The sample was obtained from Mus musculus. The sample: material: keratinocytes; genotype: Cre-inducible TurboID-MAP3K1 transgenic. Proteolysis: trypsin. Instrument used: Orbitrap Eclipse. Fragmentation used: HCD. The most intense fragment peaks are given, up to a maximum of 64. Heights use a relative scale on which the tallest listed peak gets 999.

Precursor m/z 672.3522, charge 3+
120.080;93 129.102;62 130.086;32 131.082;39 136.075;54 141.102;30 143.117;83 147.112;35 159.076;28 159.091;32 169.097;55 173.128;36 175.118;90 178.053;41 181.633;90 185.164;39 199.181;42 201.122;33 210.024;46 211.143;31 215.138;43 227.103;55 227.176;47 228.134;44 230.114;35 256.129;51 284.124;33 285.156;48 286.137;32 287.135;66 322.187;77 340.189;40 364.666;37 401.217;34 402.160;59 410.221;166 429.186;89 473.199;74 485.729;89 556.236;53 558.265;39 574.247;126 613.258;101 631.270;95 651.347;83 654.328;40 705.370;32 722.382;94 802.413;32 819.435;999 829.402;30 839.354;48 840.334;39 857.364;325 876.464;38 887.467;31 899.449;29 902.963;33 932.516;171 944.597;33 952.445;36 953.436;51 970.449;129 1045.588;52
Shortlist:
1) (cam)-TQDATGPELILPASIEFR: 0.85
PTMs: carbamidomethylation on the N-terminus | Molecular formula: C89H143N23O30 | Precursor mass error: -1.2 ppm | Matched intensity: 74% | Cleavages seen: 14 of 17 | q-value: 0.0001 | From protein: Afadin (Afdn, Q9QZQ1) | Protein positions: 591-608 | Species: Mus musculus | Neutral mass: 2014.035 Da | Residues the ladder does not order: P7-E8, S14-E16
Peak labels:
120.08 → imm(F)
131.08 → a(1)
141.10 → int PA-CO
159.08 → b(1)
169.10 → int PA
173.13 → int SI-CO
175.12 → y(1)
199.18 → int LI-CO
201.12 → int SI
211.14 → int LP
227.10 → int PE
227.18 → int LI
230.11 → int ATG
256.13 → int TGP
284.12 → int GPE
287.14 → b(2)
322.19 → y(2)
340.19 → int PEL
401.22 → y(7)-H2O^2+
402.16 → b(3)
410.22 → y(7)^2+
473.20 → b(4)
556.24 → b(5)-H2O
574.25 → b(5)
613.26 → b(6)-H2O
631.27 → b(6)
651.35 → y(5)
722.38 → y(6)
802.41 → y(7)-NH3
819.44 → y(7)
839.35 → b(8)-H2O
840.33 → b(8)-NH3
857.36 → b(8)
932.52 → y(8)
952.45 → b(9)-H2O
970.45 → b(9)
1045.59 → y(9)